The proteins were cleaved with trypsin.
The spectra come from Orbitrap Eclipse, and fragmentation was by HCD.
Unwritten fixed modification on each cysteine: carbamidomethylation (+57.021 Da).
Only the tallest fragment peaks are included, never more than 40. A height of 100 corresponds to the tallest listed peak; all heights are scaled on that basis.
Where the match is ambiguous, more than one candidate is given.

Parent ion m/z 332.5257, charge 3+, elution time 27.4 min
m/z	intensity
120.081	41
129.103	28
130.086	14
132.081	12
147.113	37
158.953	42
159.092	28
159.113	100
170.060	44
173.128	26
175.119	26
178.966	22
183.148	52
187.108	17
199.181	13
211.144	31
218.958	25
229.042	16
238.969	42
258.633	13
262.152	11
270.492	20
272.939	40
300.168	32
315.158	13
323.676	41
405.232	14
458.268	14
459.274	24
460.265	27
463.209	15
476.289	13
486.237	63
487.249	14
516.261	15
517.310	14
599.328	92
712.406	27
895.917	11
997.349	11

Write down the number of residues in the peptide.
9 residues long.

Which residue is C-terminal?
Arginine (R).

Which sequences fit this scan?
SVPIISHSR
How sure: 99%

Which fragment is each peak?
159.113,a2
599.328,y5
486.237,y4
300.168,y5++
712.406,y6
175.119,y1
270.492,y7+++
187.108,b2
405.232,y7++
262.152,y2